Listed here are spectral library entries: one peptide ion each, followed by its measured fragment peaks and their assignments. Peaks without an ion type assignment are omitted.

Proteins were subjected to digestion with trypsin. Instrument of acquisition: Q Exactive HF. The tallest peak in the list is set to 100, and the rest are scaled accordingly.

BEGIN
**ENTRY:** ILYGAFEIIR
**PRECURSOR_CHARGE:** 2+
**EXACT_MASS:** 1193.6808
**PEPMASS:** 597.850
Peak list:
175.118 <19> (y1)
199.180 <65> (a2)
221.091 <5> (internal YG)
227.174 <30> (b2)
401.287 <4> (y3)
530.327 <3> (y4)
677.396 <15> (y5)
748.432 <10> (y6)
805.453 <52> (y7)
968.516 <100> (y8)
1081.602 <10> (y9)
END
Match probability: 99%

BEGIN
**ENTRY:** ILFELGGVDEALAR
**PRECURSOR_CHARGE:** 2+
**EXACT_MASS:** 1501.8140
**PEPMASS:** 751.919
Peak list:
175.118 <13> (y1)
199.180 <36> (a2)
227.174 <40> (b2)
233.163 <2> (internal LF-CO)
243.132 <2> (internal EL)
249.122 <6> (internal FE-CO)
261.159 <2> (internal LF)
277.117 <32> (internal FE)
374.242 <2> (b3)
390.200 <20> (internal LFE)
503.283 <17> (b4)
559.318 <14> (y5)
674.341 <15> (y6)
830.432 <20> (y8)
887.453 <100> (y9)
1000.537 <44> (y10)
1129.582 <21> (y11)
1276.646 <27> (y12)
END
Match probability: 90%

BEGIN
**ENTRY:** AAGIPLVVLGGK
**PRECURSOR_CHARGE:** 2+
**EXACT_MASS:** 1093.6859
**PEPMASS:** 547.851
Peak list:
143.081 <9> (b2)
183.148 <10> (internal IP-CO)
200.102 <39> (b3)
211.143 <13> (internal IP)
285.191 <46> (a4)
310.210 <11> (internal PLV)
313.186 <3> (b4)
374.237 <11> (y4)
391.758 <16> (y8++)
409.279 <9> (internal PLVV)
473.306 <7> (y5)
522.364 <2> (internal PLVVL)
572.371 <6> (y6)
782.510 <100> (y8)
END
Match probability: 99%

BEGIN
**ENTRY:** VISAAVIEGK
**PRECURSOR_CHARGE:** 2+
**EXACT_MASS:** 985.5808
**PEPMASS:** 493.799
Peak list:
143.117 <5> (internal AV-CO)
147.112 <4> (y1)
159.076 <3> (internal SA)
171.112 <2> (internal AV)
185.164 <100> (a2)
201.122 <11> (internal IS)
204.133 <10> (y2)
213.159 <31> (b2)
230.112 <10> (internal SAA)
315.165 <6> (y3-H2O)
329.180 <21> (internal SAAV)
333.175 <15> (y3)
442.266 <6> (b5)
446.259 <17> (y4)
545.328 <10> (y5)
616.364 <16> (y6)
687.399 <8> (y7)
774.432 <100> (y8)
END
Match probability: 99%

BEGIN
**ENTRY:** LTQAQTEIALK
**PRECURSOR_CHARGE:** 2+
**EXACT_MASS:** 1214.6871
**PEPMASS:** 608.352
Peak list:
147.112 <16> (y1)
187.143 <44> (a2)
197.128 <13> (b2-H2O)
215.138 <25> (b2)
230.113 <14> (internal TQ)
260.196 <13> (y2)
325.185 <17> (b3-H2O)
331.233 <26> (y3)
492.279 <51> (y9-H2O++)
674.407 <42> (y6)
802.465 <39> (y7)
873.503 <100> (y8)
984.534 <7> (y9-NH3)
1001.561 <26> (y9)
END
Match probability: 99%